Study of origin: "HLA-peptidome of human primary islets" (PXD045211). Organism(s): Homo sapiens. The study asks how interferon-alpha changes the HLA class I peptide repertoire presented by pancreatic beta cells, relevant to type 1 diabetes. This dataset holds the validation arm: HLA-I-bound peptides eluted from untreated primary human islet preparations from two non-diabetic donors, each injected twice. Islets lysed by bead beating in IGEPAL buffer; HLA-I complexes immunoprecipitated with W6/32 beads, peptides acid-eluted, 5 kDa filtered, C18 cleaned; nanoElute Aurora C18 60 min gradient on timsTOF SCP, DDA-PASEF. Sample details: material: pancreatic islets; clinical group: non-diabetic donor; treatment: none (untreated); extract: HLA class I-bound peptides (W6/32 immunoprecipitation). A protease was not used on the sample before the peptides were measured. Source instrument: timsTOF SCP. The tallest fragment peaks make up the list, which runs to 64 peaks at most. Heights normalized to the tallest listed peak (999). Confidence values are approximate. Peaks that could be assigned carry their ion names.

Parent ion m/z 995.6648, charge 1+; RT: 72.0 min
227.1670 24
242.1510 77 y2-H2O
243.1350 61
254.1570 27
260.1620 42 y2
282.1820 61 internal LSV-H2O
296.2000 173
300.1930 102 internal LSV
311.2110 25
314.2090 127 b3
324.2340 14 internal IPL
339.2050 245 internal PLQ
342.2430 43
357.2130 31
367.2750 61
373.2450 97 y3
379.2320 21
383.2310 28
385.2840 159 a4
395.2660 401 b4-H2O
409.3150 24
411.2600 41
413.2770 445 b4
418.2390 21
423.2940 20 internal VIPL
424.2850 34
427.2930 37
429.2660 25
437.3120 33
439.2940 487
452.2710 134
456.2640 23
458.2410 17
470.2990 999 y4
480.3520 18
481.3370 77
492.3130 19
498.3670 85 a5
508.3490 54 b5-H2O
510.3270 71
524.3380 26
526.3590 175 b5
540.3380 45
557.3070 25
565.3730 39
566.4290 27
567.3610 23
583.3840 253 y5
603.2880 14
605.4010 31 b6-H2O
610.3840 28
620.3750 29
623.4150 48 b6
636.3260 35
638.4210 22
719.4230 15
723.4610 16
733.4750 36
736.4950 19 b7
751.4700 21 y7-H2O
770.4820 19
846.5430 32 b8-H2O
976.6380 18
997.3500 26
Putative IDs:
#1 ILSVIPLQL (confidence 99%)
Chemical formula: C48H86N10O12 | Calculated monoisotopic mass: 994.6427 Da | Precursor error: +14.9 ppm | Share of listed intensity explained: 64% | Bonds covered: 5 of 8 | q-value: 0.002 | Precursor neutral mass: 994.658 Da | Residues the ladder does not order: I1-S3, Q8-L9